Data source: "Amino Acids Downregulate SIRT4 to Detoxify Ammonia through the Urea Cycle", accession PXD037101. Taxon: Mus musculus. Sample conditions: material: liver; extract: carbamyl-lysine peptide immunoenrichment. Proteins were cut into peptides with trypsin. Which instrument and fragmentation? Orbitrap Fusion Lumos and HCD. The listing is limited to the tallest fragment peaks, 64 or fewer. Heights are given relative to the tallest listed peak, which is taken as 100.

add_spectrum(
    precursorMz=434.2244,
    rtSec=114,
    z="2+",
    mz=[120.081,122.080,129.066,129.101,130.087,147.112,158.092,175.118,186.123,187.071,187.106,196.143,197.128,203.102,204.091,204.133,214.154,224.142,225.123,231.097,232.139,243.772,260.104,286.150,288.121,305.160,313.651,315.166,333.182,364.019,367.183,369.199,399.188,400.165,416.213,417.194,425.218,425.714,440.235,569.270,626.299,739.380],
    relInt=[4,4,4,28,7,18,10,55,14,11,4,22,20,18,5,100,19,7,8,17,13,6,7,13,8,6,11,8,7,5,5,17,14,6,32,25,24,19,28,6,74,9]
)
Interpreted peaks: 158.092 = y1-17, 175.118 = y1, 187.071 = internal-GE, 214.154 = a2, 224.142 = b2-18, 225.123 = b2-17, 232.139 = y2, 313.651 = y6(2+), 369.199 = y3, 425.218 = prec-18(2+), 425.714 = prec-17(2+), 440.235 = y4, 569.270 = y5, 626.299 = y6, 739.380 = y7
Matches:
1. QLGEAHGR | 0.99
Calculated monoisotopic mass: 866.4359 Da; Precursor mass error: -1.9 ppm; Matched intensity: 43%; Bond coverage: 7 of 7; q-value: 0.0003; Source protein: Early endosome antigen 1 (Eea1, Q8BL66); Organism: Mus musculus; Observed mass: 866.434 Da; Residues the ladder does not order: none